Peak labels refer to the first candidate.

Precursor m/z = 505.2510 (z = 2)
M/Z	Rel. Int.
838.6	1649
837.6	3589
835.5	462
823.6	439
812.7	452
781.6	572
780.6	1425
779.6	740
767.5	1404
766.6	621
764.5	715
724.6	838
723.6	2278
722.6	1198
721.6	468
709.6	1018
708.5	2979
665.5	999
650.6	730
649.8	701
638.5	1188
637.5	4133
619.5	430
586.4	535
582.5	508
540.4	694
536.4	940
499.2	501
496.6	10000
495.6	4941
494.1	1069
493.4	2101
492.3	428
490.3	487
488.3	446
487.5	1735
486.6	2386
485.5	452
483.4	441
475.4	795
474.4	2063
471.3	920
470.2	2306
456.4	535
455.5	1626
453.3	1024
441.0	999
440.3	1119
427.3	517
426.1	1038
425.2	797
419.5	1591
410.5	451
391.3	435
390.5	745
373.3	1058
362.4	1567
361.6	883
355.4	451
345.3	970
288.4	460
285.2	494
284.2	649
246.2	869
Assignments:
mz,ion
246.2,y2
284.2,b3-H2O
345.3,y3
355.4,b4-H2O
373.3,b4
419.5,y7 2+
474.4,y4
475.4,y4 M+1
496.6,p-H2O 2+
536.4,b5
619.5,y5-H2O
637.5,y5
638.5,y5 M+1
665.5,b6
708.5,y6
709.6,y6 M+1
764.5,b7
835.5,b8
837.6,y7
838.6,y7 M+1
Interpretation: ATEAYEVAR
Reliability: 0.99
Other candidates: n/a
Theoretical neutral mass: 1008.4876 Da
Error: -0.2 ppm
Explained intensity: 45%
Cleavages seen: 7 of 8
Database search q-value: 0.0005
Observed mass: 1008.487 Da
Order taken from the database: A1-T2

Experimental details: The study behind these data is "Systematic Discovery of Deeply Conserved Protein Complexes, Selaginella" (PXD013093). Species: Selaginella moellendorffii. Conditions of this sample: run type: fraction series; material: green tissue; extract: native protein extract, size exclusion chromatography; fraction: SEC fraction 23. Proteolytic enzyme: trypsin. The experiment used Orbitrap Fusion Lumos as its mass spectrometer. Fragment m/z values are accurate only to about 0.5.